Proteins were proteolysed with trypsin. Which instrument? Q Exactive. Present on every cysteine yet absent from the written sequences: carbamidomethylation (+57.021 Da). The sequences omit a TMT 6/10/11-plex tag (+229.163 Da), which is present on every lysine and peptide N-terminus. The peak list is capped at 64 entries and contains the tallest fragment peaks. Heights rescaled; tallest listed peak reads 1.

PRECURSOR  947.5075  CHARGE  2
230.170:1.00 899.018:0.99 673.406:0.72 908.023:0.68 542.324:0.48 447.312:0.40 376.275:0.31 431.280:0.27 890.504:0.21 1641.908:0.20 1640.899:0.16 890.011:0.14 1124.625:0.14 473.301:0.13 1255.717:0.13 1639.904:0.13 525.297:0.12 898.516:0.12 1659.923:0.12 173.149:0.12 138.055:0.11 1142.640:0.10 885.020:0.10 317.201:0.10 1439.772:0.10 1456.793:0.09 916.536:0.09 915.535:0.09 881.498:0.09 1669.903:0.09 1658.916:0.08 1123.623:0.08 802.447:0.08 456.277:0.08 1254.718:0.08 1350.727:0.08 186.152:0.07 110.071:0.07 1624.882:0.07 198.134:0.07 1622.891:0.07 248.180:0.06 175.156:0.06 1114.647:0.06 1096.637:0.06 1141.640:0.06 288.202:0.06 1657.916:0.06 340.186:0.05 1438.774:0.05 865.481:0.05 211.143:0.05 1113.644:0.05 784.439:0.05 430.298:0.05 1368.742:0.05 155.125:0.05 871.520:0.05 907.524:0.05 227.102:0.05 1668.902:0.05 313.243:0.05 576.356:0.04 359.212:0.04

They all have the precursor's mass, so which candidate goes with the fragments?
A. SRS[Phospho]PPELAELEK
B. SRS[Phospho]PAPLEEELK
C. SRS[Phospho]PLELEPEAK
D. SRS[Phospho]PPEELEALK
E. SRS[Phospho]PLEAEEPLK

C

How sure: confident
Matched peaks:
230.170  cleaved tag
673.406  y4
542.324  b3-H3PO4
447.312  y2
376.275  y1
473.301  b2
898.516  p-H3PO4++
317.201  b1
916.536  y6 iso1
915.535  y6
881.498  b6-H3PO4
1123.623  b8-H3PO4
802.447  y5
456.277  b2-NH3
1254.718  y9
340.186  int. PLE
784.439  y5-H2O
576.356  y3